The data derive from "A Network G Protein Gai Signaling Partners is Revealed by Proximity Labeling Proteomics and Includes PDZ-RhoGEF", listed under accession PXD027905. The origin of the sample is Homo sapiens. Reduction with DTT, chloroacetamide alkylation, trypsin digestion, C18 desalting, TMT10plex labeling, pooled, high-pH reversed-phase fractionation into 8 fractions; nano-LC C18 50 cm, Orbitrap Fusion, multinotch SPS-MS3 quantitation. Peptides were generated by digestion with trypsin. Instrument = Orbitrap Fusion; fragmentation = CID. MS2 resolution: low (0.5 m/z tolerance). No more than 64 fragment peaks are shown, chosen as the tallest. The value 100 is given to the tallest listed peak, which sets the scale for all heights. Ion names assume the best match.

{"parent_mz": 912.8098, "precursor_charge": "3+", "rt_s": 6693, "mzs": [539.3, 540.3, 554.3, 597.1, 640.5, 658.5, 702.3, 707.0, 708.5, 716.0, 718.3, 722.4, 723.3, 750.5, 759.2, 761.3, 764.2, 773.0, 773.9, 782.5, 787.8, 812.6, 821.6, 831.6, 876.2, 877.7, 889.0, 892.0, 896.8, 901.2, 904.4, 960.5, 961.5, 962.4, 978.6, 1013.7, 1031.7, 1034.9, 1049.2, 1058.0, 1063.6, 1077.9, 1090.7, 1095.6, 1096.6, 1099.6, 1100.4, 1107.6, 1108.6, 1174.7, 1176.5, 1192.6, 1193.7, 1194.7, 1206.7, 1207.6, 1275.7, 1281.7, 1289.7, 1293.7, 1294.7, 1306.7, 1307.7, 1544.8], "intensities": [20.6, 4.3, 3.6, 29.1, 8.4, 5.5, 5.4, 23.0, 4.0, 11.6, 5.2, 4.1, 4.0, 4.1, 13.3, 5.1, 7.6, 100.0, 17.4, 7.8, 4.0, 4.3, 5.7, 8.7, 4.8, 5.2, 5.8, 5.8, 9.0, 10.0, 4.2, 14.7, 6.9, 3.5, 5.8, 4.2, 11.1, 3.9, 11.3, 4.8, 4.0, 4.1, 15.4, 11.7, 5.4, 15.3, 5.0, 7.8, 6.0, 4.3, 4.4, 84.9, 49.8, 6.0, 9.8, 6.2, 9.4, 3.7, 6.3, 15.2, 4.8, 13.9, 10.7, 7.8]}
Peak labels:
mz,ion
539.3,y_5
640.5,y_6 +T
782.5,y_8 +AA
1095.6,y_11 +PSE
1192.6,y_12 +P
597.1,y_12²⁺
1306.7,y_13 +N
722.4,y_14²⁺ +H
889.0,y_17²⁺ +FVS
718.3,b_6
831.6,b_7 +L
960.5,b_8 +E
1107.6,b_9 +F
1206.7,b_10 +V
1293.7,b_11 +S
716.0,b_12²⁺ +H
1544.8,b_13 +N
773.0,b_13²⁺
821.6,b_14²⁺ +P
1013.7,b_18²⁺
1049.2,b_19²⁺ +A
1099.6,b_20²⁺ +T
1281.7,b_24²⁺
1174.7,y_12-H2O
1275.7,b_11-H2O
707.0,b_12-H2O²⁺
1090.7,b_20-H2O²⁺
540.3,y_5 isotope
961.5,b_8 isotope
1096.6,y_11 isotope
1108.6,b_9 isotope
1193.7,y_12 isotope
1207.6,b_10 isotope
1294.7,b_11 isotope
1307.7,y_13 isotope
Proposed peptide: [TMT6plex]-GSISSGLEFVSHNPPSEAATPPVAR (confident)
Elemental formula: C117[13C]4H191N32[15N]O39
Precursor error: -0.2 ppm
Cleavages seen: 14 of 24
Protein: Ataxin-2 (ATXN2, Q99700)
Residues: 641-665
Neutral mass: 2735.408 Da
Residues the ladder does not order: G1-G6, P15-E17, P21-A24